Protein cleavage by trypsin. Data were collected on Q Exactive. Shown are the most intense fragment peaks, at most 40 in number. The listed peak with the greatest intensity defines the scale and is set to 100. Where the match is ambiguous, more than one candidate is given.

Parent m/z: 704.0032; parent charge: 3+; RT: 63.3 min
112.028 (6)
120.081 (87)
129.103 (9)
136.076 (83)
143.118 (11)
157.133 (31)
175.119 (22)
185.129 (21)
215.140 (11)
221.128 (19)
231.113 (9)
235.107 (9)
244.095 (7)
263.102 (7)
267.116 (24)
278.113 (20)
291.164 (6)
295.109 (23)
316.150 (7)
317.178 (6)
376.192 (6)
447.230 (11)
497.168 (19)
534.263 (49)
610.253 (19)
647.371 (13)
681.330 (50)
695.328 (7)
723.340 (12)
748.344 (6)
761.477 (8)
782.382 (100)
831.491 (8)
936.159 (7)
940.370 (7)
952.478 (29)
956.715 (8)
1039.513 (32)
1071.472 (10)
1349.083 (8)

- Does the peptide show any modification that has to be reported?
  Yes. Present: oxidation on M1.

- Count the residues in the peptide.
  Peptide length = 19 residues.

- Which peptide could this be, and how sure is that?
  M[Oxidation]FSDLIYNASGITFSASNR
Assignment confidence: very high

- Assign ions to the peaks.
  y1 +R = 175.119 | y3 +SN = 376.192 | y4 +A = 447.230 | y5 +S = 534.263 | y6 +F = 681.330 | y7 +T = 782.382 | y9 +GI = 952.478 | y10 +S = 1039.513 | b2 +M[Oxidation]F = 295.109 | b4 +SD = 497.168 | b5 +L = 610.253 | b6 +I = 723.340 | b9 +YNA = 1071.472 | b2-CH4SO = 231.113 | a2 = 267.116 | int(IT) = 215.140 | int(FS) = 235.107 | int(YN) = 278.113 | int(SDL) = 316.150 | Imm-F = 120.081 | Imm-Y = 136.076

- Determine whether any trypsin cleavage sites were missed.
  No site was missed.